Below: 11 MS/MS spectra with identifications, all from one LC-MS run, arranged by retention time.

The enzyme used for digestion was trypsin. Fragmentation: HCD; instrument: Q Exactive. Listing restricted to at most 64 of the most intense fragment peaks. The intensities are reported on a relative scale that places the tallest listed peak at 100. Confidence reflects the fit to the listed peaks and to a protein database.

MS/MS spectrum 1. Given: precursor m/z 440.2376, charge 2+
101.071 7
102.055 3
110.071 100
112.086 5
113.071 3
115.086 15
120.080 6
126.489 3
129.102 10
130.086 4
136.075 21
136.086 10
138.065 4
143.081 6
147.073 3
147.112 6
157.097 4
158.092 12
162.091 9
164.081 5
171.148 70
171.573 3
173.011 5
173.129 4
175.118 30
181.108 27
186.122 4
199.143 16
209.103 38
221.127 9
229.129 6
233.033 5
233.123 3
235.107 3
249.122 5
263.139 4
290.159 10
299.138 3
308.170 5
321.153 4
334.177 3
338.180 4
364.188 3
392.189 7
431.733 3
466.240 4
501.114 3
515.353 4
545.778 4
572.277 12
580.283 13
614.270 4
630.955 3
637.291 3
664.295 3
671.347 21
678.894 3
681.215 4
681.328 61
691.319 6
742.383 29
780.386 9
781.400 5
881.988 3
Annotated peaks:
| m/z | ion |
|---|---|
| 101.07 | immonium Q |
| 112.09 | immonium R-17 |
| 136.08 | immonium Y |
| 158.09 | y1-17 |
| 171.15 | a2 |
| 175.12 | y1 |
| 199.14 | b2 |
| 321.15 | y2-17 |
| 338.18 | y2 |
| 466.24 | y3 |
| 580.28 | y4 |
| 664.30 | y5-17 |
| 681.33 | y5 |
| 780.39 | y6 |
Suggested sequence: VVTNQYR (prob. 0.99)
Mods: none
Formula: C38H62N12O12
Matched intensity: 37%
Backbone bonds with an ion: 6 of 6

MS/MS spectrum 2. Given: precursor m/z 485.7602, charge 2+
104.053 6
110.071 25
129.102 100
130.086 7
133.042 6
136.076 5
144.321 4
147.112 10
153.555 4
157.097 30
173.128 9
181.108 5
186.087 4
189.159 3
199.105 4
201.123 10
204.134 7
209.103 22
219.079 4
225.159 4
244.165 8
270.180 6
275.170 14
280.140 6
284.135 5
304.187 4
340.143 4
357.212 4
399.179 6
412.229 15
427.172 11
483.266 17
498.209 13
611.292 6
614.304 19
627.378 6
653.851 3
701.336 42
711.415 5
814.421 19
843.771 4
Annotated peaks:
| m/z | ion |
|---|---|
| 104.05 | immonium M |
| 110.07 | immonium H |
| 129.10 | a2 |
| 130.09 | y1-17 |
| 147.11 | y1 |
| 157.10 | b2 |
| 173.13 | int. LS-28 |
| 181.11 | int. AH-28 |
| 201.12 | int. LS |
| 204.13 | y2 |
| 209.10 | int. AH |
| 219.08 | int. SM |
| 270.18 | b3 |
| 275.17 | y3 |
| 280.14 | int. AHA |
| 340.14 | int. MAH |
| 357.21 | b4 |
| 412.23 | y4 |
| 427.17 | int. SMAH |
| 483.27 | y5 |
| 614.30 | y6 |
| 701.34 | y7 |
| 814.42 | y8 |
Suggested sequence: GVLSMAHAGK (prob. 0.99)
Mods: none
Formula: C41H71N13O12S
Matched intensity: 80%
Backbone bonds with an ion: 8 of 9

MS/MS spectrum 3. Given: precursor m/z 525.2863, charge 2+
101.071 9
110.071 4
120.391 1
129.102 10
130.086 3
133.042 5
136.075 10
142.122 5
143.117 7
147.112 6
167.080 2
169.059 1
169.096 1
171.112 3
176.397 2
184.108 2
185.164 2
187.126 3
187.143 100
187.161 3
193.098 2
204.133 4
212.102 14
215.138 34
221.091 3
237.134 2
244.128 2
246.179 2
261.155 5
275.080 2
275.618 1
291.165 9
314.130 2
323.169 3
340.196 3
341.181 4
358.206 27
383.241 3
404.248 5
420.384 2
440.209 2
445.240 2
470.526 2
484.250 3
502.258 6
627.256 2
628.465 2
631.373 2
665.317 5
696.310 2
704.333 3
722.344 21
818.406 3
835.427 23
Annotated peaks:
| m/z | ion |
|---|---|
| 129.10 | y1-18 |
| 130.09 | y1-17 |
| 136.08 | immonium Y |
| 143.12 | int. IG-28 |
| 147.11 | y1 |
| 171.11 | int. IG |
| 184.11 | int. PN-28 |
| 187.14 | a2 |
| 193.10 | int. GY-28 |
| 212.10 | int. PN |
| 215.14 | b2 |
| 221.09 | int. GY |
| 244.13 | y2-17 |
| 261.16 | y2 |
| 340.20 | y3-18 |
| 341.18 | y3-17 |
| 358.21 | y3 |
| 445.24 | y4 |
| 484.25 | y5-18 |
| 502.26 | y5 |
| 665.32 | y6 |
| 704.33 | y7-18 |
| 722.34 | y7 |
| 818.41 | y8-17 |
| 835.43 | y8 |
Suggested sequence: TIIGYGSPNK (prob. 0.99)
Mods: none
Formula: C47H76N12O15
Matched intensity: 78%
Backbone bonds with an ion: 8 of 9

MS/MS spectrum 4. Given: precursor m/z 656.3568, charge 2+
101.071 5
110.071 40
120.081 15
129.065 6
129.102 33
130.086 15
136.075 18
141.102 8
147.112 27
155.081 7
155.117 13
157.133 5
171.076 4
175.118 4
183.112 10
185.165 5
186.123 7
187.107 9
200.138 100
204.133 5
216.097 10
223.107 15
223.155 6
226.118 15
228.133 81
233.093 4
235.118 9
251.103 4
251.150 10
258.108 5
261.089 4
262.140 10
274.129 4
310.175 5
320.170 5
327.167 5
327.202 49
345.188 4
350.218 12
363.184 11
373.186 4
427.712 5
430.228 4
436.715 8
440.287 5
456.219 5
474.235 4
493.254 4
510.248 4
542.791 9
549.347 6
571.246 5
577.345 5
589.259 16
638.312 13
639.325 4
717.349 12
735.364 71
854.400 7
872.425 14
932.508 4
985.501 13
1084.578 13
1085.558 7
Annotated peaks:
| m/z | ion |
|---|---|
| 101.07 | int. GA-28 |
| 110.07 | immonium H |
| 120.08 | immonium F |
| 129.07 | int. GA |
| 129.10 | y1-18 |
| 130.09 | y1-17 |
| 147.11 | y1 |
| 155.08 | int. PG |
| 200.14 | a2 |
| 223.16 | int. LH-28 |
| 226.12 | int. PGA |
| 228.13 | b2 |
| 235.12 | int. HP |
| 251.15 | int. LH |
| 262.14 | y2 |
| 310.18 | b3-17 |
| 327.20 | b3 |
| 350.22 | int. VLH |
| 363.18 | y3 |
| 373.19 | int. PGAF |
| 427.71 | y8-18^2 |
| 436.72 | y8^2 |
| 440.29 | b4 |
| 474.24 | int. PGAFT |
| 493.25 | y9^2 |
| 510.25 | y4 |
| 542.79 | y10^2 |
| 549.35 | a5 |
| 577.35 | b5 |
| 589.26 | int. PGAFTD |
| 638.31 | y6 |
| 717.35 | y7-18 |
| 735.36 | y7 |
| 854.40 | y8-18 |
| 872.43 | y8 |
| 932.51 | b9-17 |
| 985.50 | y9 |
| 1084.58 | y10 |
Suggested sequence: NIVLHPGAFTDK (prob. 0.99)
Mods: none
Formula: C60H94N16O17
Matched intensity: 80%
Backbone bonds with an ion: 9 of 11

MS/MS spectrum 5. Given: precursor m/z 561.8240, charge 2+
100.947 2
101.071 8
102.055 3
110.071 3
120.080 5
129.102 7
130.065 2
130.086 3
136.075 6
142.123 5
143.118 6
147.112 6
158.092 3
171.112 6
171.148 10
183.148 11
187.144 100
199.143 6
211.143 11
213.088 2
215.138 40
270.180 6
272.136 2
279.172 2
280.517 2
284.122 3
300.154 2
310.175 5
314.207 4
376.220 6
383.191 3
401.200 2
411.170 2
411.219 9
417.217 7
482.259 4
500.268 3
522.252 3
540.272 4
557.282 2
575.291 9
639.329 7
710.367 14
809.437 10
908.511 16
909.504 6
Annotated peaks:
| m/z | ion |
|---|---|
| 102.06 | immonium E |
| 129.10 | y1-18 |
| 130.09 | y1-17 |
| 136.08 | immonium Y |
| 143.12 | int. VA-28 |
| 147.11 | y1 |
| 171.11 | int. VA |
| 171.15 | int. VV-28 |
| 187.14 | a2 |
| 199.14 | int. VV |
| 215.14 | b2 |
| 270.18 | int. VVA |
| 300.15 | int. AVE |
| 310.18 | y2 |
| 314.21 | b3 |
| 401.20 | int. AVET |
| 411.22 | y3 |
| 522.25 | y4-18 |
| 540.27 | y4 |
| 639.33 | y5 |
| 710.37 | y6 |
| 809.44 | y7 |
| 908.51 | y8 |
Suggested sequence: TIVVAVETYK (prob. 0.99)
Mods: none
Formula: C52H87N11O16
Matched intensity: 72%
Backbone bonds with an ion: 8 of 9

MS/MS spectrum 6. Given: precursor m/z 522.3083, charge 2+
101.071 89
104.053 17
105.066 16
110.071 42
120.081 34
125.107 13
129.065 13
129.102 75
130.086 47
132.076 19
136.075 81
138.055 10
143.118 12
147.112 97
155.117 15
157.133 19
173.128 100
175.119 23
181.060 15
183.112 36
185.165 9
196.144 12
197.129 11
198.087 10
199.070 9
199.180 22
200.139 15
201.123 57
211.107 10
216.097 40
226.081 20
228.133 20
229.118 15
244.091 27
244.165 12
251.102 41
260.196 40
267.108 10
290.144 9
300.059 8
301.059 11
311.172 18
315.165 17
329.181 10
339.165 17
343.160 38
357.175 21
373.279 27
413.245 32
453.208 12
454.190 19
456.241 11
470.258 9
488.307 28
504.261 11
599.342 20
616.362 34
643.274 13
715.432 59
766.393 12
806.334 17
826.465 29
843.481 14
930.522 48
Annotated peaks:
| m/z | ion |
|---|---|
| 101.07 | immonium Q |
| 129.10 | y1-18 |
| 130.09 | y1-17 |
| 147.11 | y1 |
| 173.13 | a2 |
| 183.11 | b2-18 |
| 198.09 | int. SQ-18 |
| 200.14 | int. QV-28 |
| 201.12 | b2 |
| 216.10 | int. SQ |
| 228.13 | int. QV |
| 229.12 | int. DI |
| 244.09 | int. QD |
| 260.20 | y2 |
| 311.17 | b3-18 |
| 315.17 | int. SQV |
| 329.18 | b3 |
| 343.16 | int. VQD |
| 357.18 | int. QDI |
| 373.28 | y3 |
| 413.25 | y7-18^2 |
| 456.24 | int. VQDI |
| 470.26 | int. QDIL |
| 488.31 | y4 |
| 599.34 | y5-17 |
| 616.36 | y5 |
| 715.43 | y6 |
| 826.47 | y7-17 |
| 930.52 | y8 |
Suggested sequence: LSQVQDILK (prob. 0.99)
Mods: none
Formula: C46H82N12O15
Matched intensity: 63%
Backbone bonds with an ion: 8 of 8

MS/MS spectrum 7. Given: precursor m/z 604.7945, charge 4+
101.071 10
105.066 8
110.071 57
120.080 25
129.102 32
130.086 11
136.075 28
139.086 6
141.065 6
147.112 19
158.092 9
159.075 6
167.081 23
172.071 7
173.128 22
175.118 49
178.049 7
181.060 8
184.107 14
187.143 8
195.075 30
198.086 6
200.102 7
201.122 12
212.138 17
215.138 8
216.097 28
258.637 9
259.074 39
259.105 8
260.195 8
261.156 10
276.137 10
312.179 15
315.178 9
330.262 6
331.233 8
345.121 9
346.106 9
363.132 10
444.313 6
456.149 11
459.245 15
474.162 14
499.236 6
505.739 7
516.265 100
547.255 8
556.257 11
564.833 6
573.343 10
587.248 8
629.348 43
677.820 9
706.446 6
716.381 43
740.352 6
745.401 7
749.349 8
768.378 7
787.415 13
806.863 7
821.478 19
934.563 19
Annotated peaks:
| m/z | ion |
|---|---|
| 101.07 | a1 |
| 110.07 | immonium H |
| 120.08 | immonium F |
| 141.07 | int. AS-18 |
| 158.09 | y1-17 |
| 159.08 | int. AS |
| 172.07 | int. GN |
| 173.13 | int. IS-28 |
| 175.12 | y1 |
| 187.14 | int. TL-28 |
| 198.09 | int. SQ-18 |
| 201.12 | int. IS |
| 215.14 | int. TL |
| 216.10 | int. SQ |
| 258.64 | y4^2 |
| 259.07 | b2-17 |
| 259.11 | int. SGN |
| 312.18 | y2 |
| 315.18 | y5^2 |
| 345.12 | b3-18 |
| 346.11 | b3-17 |
| 363.13 | b3 |
| 459.25 | y3 |
| 474.16 | b4-17 |
| 499.24 | y4-17 |
| 516.27 | y4 |
| 556.26 | b10-18^2 |
| 587.25 | b5-17 |
| 629.35 | y5 |
| 677.82 | b12-17^2 |
| 716.38 | y6 |
| 749.35 | b14-18^2 |
| 787.42 | y7 |
| 806.86 | b15-17^2 |
Suggested sequence: QM(+15.99)SQISTLHSIESGNASLGFHR (prob. 0.90)
Mods: oxidation on M2
Formula: C101H162N32O35S
Matched intensity: 64%
Backbone bonds with an ion: 8 of 21

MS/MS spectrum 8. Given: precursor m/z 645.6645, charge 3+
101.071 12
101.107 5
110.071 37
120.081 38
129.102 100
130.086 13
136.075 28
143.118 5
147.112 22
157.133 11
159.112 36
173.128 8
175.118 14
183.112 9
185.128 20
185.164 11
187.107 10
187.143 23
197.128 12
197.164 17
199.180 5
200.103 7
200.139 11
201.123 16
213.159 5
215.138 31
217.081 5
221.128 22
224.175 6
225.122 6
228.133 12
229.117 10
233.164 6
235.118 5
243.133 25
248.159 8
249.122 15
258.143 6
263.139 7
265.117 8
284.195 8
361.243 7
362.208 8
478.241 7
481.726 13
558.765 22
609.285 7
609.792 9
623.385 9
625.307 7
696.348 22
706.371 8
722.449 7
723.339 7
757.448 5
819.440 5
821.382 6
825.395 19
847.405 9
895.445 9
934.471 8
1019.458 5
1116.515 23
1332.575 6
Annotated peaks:
| m/z | ion |
|---|---|
| 101.11 | a1 |
| 110.07 | immonium H |
| 120.08 | immonium F |
| 175.12 | y1 |
| 224.18 | b2-18 |
| 362.21 | int. ITF |
| 478.24 | y4 |
| 481.73 | y8^2 |
| 558.77 | y10^2 |
| 609.29 | y11^2 |
| 609.79 | y11^2 M+1 |
| 625.31 | y5 |
| 696.35 | y6 |
| 723.34 | y13^2 |
| 819.44 | b7 |
| 825.40 | y7 |
| 847.41 | y15^2 |
| 895.45 | y16-17^2 |
| 1019.46 | y9 |
| 1116.52 | y10 |
| 1332.58 | y12 |
Suggested sequence: KITFLDTPGHEAFTAMR (prob. 0.99)
Mods: none
Formula: C87H135N23O25S
Matched intensity: 31%
Backbone bonds with an ion: 12 of 16

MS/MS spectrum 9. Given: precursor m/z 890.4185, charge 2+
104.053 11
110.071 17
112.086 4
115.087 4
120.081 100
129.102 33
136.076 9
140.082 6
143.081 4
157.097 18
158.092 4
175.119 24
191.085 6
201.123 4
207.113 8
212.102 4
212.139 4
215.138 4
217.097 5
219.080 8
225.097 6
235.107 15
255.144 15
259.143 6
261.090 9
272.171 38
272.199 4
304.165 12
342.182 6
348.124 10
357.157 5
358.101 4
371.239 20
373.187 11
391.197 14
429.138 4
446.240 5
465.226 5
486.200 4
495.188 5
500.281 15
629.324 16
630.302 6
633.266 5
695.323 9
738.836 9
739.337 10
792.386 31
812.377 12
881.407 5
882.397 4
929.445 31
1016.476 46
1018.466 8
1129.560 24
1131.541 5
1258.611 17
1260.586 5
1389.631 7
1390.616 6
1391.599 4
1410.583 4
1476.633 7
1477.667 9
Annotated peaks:
| m/z | ion |
|---|---|
| 104.05 | immonium M |
| 110.07 | immonium H |
| 112.09 | immonium R-17 |
| 120.08 | immonium F |
| 129.10 | a2 |
| 136.08 | immonium Y |
| 157.10 | b2 |
| 158.09 | y1-17 |
| 175.12 | y1 |
| 191.09 | int. SM-28 |
| 201.12 | int. LS |
| 207.11 | int. FS-28 |
| 217.10 | int. FS-18 |
| 219.08 | int. SM |
| 225.10 | int. SH |
| 235.11 | int. FS |
| 255.14 | y2-17 |
| 261.09 | int. ME |
| 272.17 | y2 |
| 304.17 | b3 |
| 348.12 | int. SME |
| 371.24 | y3 |
| 373.19 | b4-18 |
| 391.20 | b4 |
| 465.23 | y7^2 |
| 495.19 | int. FSME |
| 500.28 | y4 |
| 629.32 | y5 |
| 633.27 | b6-18 |
| 695.32 | y11^2 |
| 738.84 | y12^2 |
| 739.34 | y12^2 M+1 |
| 792.39 | y6 |
| 812.38 | y13^2 |
| 881.41 | p-18^2 |
| 929.45 | y7 |
| 1016.48 | y8 |
| 1129.56 | y9 |
| 1258.61 | y10 |
| 1389.63 | y11 |
| 1391.60 | b12-18 |
Suggested sequence: GVFSMELSHYEEVPR (prob. 0.99)
Mods: none
Formula: C79H118N20O25S
Matched intensity: 85%
Backbone bonds with an ion: 13 of 14

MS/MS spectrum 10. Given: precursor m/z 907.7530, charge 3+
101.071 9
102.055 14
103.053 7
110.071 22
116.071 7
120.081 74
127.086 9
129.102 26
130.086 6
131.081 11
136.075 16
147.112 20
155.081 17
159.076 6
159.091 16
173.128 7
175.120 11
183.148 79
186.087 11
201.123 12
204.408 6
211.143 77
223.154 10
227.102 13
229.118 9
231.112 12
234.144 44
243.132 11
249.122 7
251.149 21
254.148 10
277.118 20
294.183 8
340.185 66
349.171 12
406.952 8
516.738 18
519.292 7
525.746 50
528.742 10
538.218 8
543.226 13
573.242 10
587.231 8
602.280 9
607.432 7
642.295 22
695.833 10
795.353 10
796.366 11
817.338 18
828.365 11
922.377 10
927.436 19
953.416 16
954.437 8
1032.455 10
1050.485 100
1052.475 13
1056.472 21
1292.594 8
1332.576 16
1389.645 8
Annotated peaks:
| m/z | ion |
|---|---|
| 101.07 | immonium Q |
| 102.06 | immonium E |
| 110.07 | immonium H |
| 120.08 | immonium F |
| 127.09 | int. PG-28 |
| 129.10 | y1-18 |
| 130.09 | y1-17 |
| 131.08 | int. GT-28 |
| 136.08 | immonium Y |
| 147.11 | y1 |
| 155.08 | int. PG |
| 159.08 | int. GT |
| 159.09 | immonium W |
| 183.15 | int. PL-28 |
| 186.09 | b2 |
| 201.12 | int. VE-28 |
| 211.14 | int. PL |
| 227.10 | int. EP |
| 229.12 | int. VE |
| 234.14 | y2 |
| 243.13 | int. LE |
| 249.12 | int. EF-28 |
| 277.12 | int. EF |
| 340.19 | int. EPL |
| 349.17 | y3 |
| 516.74 | y10-18^2 |
| 525.75 | y10^2 |
| 528.74 | b9^2 |
| 543.23 | b5 |
| 602.28 | b10^2 |
| 642.30 | b6 |
| 795.35 | y7 |
| 828.37 | b7 |
| 927.44 | b8 |
| 953.42 | y9 |
| 1032.46 | y10-18 |
| 1050.49 | y10 |
| 1056.47 | b9 |
| 1292.59 | y12 |
| 1332.58 | b11 |
| 1389.65 | y13 |
Suggested sequence: GQYGHVWVEFEPLEPGTGNQFDSK (prob. 0.99)
Mods: none
Formula: C124H173N31O39
Matched intensity: 81%
Backbone bonds with an ion: 15 of 23

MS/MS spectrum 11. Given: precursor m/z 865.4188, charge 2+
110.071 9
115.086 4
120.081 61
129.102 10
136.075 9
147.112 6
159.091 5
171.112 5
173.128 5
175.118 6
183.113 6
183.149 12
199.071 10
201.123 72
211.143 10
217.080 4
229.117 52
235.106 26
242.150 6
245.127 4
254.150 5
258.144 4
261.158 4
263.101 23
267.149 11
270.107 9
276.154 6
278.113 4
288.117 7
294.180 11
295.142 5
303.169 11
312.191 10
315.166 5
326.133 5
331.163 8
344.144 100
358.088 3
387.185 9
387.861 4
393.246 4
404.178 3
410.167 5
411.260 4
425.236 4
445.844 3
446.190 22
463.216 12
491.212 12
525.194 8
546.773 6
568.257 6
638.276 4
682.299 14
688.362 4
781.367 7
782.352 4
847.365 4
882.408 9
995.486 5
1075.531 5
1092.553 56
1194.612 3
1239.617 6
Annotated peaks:
| m/z | ion |
|---|---|
| 120.08 | immonium F |
| 129.10 | y1-18 |
| 136.08 | immonium Y |
| 147.11 | y1 |
| 183.15 | int. PL-28 |
| 201.12 | a2 |
| 211.14 | int. PL |
| 229.12 | b2 |
| 235.11 | int. DF-28 |
| 245.13 | int. FP |
| 258.14 | y2-18 |
| 263.10 | int. DF |
| 267.15 | int. FF-28 |
| 276.15 | y2 |
| 278.11 | int. NY |
| 294.18 | int. PLT-18 |
| 295.14 | int. FF |
| 312.19 | int. PLT |
| 315.17 | int. TVN |
| 326.13 | b3-18 |
| 344.14 | b3 |
| 387.19 | y3-18 |
| 410.17 | int. DFF |
| 411.26 | int. PLTV |
| 463.22 | a4 |
| 491.21 | b4 |
| 546.77 | y9^2 |
| 568.26 | y4 |
| 638.28 | b5 |
| 682.30 | y5 |
| 688.36 | int. PLTVNY |
| 781.37 | y6 |
| 882.41 | y7 |
| 995.49 | y8 |
| 1075.53 | y9-17 |
| 1092.55 | y9 |
| 1239.62 | y10 |
Suggested sequence: DLDFFPLTVNYEEK (prob. 0.99)
Mods: none
Formula: C81H116N16O26
Matched intensity: 79%
Backbone bonds with an ion: 11 of 13